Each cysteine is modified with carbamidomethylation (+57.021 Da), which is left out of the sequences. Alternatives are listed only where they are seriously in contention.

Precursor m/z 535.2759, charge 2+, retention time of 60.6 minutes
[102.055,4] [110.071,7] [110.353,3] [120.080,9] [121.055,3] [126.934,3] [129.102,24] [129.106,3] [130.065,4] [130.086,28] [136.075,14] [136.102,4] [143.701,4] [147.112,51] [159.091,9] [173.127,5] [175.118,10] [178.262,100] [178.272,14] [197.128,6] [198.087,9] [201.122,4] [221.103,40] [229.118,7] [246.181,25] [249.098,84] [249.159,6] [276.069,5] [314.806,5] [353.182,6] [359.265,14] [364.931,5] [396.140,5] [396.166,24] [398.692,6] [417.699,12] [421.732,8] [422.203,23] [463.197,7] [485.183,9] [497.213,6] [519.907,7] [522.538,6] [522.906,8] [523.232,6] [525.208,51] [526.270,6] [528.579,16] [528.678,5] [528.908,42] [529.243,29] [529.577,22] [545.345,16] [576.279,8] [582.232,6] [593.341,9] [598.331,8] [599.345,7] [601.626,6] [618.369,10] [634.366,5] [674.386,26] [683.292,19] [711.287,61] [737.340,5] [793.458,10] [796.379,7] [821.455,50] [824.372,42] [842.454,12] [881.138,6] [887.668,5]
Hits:
1. [-17.0265]-QHFEWLVK - 99%
Modifications: cyclisation to pyroglutamate on the N-terminus | Molecular formula: C53H72N12O12 | Error: -1.9 ppm | Protein: Prolyl endopeptidase (PREP, A0A096NAZ8) | Location: 717-724 | Neutral mass: 1068.537 Da
Fragment ions: 102.055 -> immonium E, 110.071 -> immonium H, 120.080 -> immonium F, 129.102 -> y1-H2O, 130.086 -> y1-NH3, 147.112 -> y1, 159.091 -> immonium W, 221.103 -> a2, 246.181 -> y2, 249.098 -> b2, 359.265 -> y3, 396.166 -> b3, 463.197 -> int. FEW, 497.213 -> a4, 525.208 -> b4, 526.270 -> p-H2O²⁺, 545.345 -> y4, 576.279 -> int. FEWL, 674.386 -> y5, 683.292 -> a5, 711.287 -> b5, 796.379 -> a6, 821.455 -> y6, 824.372 -> b6

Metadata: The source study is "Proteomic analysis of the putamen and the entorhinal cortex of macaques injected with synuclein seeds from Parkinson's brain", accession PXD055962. Sample details: organism: Papio (baboon). Peptides were generated by digestion with trypsin. The measurements used Orbitrap Fusion Lumos as the mass spectrometer and HCD for fragmentation.